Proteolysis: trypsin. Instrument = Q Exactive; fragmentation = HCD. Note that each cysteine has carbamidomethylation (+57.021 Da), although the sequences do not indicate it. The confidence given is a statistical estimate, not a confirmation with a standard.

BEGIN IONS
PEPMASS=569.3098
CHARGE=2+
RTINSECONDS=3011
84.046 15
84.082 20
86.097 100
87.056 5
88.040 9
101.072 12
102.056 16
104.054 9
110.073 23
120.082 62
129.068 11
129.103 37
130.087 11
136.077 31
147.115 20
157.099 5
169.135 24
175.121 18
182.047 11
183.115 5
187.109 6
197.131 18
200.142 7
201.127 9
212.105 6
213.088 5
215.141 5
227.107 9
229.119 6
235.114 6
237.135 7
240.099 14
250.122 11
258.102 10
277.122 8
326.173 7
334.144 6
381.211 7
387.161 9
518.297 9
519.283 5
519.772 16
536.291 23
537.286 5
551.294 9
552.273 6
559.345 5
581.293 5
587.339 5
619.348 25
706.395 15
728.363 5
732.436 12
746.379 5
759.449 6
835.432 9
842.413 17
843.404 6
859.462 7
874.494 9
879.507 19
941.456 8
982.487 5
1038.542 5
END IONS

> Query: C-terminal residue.
Lysine, symbol K.

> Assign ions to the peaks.
- immonium E-H2O, 84.046
- immonium K-NH3, 84.082
- immonium N, 87.056
- immonium E, 102.056
- immonium F, 120.082
- y1-H2O+, 129.103
- y1-NH3+, 130.087
- y1+, 147.115
- a2+, 169.135
- b2+, 197.131
- y3+, 381.211
- y9++, 519.772
- y5+, 581.293
- y6+, 728.363
- y7+, 842.413
- y8+, 941.456
- y9+, 1038.542

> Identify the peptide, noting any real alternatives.
1) VPVNFAEFSK (very strong)

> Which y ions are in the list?
y1, y3, y5, y6, y7, y8 and y9.